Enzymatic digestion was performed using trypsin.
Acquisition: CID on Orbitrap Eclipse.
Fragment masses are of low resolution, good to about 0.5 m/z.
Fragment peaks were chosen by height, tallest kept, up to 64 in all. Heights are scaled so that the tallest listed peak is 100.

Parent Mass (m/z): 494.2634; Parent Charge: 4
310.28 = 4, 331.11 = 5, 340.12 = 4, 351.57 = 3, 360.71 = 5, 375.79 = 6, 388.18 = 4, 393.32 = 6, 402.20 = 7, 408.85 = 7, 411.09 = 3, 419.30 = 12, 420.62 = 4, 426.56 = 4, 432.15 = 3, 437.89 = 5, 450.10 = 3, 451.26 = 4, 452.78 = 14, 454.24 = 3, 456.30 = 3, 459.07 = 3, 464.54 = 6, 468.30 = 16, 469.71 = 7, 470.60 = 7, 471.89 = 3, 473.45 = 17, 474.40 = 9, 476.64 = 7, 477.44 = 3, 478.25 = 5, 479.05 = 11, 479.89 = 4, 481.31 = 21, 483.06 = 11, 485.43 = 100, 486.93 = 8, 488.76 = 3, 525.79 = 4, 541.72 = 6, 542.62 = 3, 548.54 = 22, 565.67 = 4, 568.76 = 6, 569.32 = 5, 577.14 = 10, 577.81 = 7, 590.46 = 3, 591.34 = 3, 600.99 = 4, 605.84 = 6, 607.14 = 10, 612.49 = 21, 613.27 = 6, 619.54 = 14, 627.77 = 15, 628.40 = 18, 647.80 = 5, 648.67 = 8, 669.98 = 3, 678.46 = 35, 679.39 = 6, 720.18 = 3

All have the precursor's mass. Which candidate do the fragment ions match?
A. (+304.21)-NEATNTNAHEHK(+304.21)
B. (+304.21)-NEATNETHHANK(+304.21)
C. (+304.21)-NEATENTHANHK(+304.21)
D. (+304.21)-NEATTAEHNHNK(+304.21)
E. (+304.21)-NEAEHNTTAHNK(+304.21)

Option: D; peptide: (+304.21)-NEATTAEHNHNK(+304.21). b and y ions matched in the spectrum: 9 for A, 13 for B, 12 for C, 16 for D and 13 for E.

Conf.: 99%
Fragment annotation: y9++ = 678.46; b2 or y2-NH3 = 548.54; y9+++ = 452.78; b3 = 619.54; b1 or y8+++ = 419.30